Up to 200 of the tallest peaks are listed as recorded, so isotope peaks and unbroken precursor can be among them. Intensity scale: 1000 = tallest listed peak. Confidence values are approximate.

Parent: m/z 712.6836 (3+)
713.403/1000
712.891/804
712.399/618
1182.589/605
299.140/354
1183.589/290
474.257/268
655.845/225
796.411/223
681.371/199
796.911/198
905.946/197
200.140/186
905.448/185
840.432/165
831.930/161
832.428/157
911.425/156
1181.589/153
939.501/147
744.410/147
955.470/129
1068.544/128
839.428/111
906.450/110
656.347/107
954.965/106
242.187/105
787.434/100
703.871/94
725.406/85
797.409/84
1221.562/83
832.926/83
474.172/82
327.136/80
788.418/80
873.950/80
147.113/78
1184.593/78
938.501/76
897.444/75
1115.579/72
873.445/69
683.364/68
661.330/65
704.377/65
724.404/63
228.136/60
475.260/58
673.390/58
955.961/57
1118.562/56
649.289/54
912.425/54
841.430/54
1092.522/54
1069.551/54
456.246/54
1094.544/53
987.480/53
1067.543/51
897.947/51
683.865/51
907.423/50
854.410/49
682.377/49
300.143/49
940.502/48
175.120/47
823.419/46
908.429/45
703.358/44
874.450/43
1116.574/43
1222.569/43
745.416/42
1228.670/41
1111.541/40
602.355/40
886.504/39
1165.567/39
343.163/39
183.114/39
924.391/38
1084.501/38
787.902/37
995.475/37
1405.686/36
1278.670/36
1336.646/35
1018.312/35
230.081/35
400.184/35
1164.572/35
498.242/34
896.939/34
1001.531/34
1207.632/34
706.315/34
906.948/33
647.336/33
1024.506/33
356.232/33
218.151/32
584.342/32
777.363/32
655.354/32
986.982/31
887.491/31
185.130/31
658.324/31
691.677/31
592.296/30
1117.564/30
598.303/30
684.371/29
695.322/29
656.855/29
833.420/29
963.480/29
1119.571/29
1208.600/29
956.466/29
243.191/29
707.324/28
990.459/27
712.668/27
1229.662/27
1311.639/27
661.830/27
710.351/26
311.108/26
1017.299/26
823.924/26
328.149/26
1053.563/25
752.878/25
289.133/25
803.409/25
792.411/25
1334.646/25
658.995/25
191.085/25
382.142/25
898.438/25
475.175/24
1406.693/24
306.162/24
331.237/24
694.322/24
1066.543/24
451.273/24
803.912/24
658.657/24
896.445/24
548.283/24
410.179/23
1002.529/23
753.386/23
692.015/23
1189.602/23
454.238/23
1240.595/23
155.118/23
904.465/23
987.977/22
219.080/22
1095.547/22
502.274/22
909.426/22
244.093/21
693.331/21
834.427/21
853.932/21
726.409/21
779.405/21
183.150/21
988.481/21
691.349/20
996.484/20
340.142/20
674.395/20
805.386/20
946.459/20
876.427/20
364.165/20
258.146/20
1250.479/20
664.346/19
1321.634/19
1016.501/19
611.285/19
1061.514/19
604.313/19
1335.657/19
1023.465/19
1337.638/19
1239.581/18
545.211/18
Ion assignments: y1 (147.113); y2-H2O (258.146); a2 (299.140); a2 13C (300.143); b2 (327.136); internal PTE (328.149); internal LND (343.163); internal PEH (364.165); internal YM[Oxidation]A (382.142); internal DVNA (400.184); y4-H2O (456.246); b3 (474.172); y4 (474.257); b3 13C (475.175); y4 13C (475.260); b4 (545.211); y5-H2O (584.342); y5 (602.355); y17+++ (658.324); y17+++ 13C (658.657); y17+++ 13C2 (658.995); y6 (673.390); y6 13C (674.395); y12++ (683.364); y12++ 13C (683.865); y12++ 13C2 (684.371); precursor-CH4SO+++ (691.349); precursor-CH4SO+++ 13C (691.677); precursor-CH4SO+++ 13C2 (692.015); internal PEHLND (706.315); internal PEHLND 13C (707.324); y7 (787.434); y14-NH3++ (787.902); y14++ (796.411); y14++ 13C (796.911); y14++ 13C2 (797.409); y15-NH3++ (823.419); y15-NH3++ 13C (823.924); y15++ (831.930); y15++ 13C (832.428); y15++ 13C2 (832.926); y16-CH4SO++ (873.445); y16-CH4SO++ 13C (873.950); y16-CH4SO++ 13C2 (874.450); y8 (886.504); y16-H2O++ (896.445); y16-NH3++ (896.939); y16++ (905.448); y16++ 13C (905.946); y16++ 13C2 (906.450); y16++ 13C3 (906.948); y17++ (986.982); y17++ 13C (987.480); y17++ 13C2 (987.977); y17++ 13C3 (988.481); y9 (1001.531); y9 13C (1002.529); y10 (1115.579); y10 13C (1116.574); y11 (1228.670)
Peptide candidates:
  YYM[Oxidation]APEHLNDVNAKPTEK 0.90
Mods: oxidation on M3; Molecular formula: C94H142N24O31S; Mass error: +13.9 ppm; Intensity explained: 30%; Source protein: Receptor-interacting serine/threonine-protein kinase 1 (RIPK1, Q13546); Protein's organism: Homo sapiens; Cleavage: one end was not made by the enzyme; Stretches of unproven order: P5-E6, P15-E17

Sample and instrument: The sample derives from Homo sapiens. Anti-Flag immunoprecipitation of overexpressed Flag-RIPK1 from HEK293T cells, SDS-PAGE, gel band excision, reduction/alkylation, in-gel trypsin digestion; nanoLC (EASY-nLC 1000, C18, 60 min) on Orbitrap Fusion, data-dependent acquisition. Conditions of this sample: strain: HEK293T; material: cells; genotype: overexpression of Flag-tagged human RIPK1; treatment: anti-Flag pull-down of Flag-RIPK1; extract: anti-Flag immunoprecipitate, in-gel tryptic digest. The digestion used trypsin. Mass spectrometer: Orbitrap Fusion. Fragmentation method: HCD.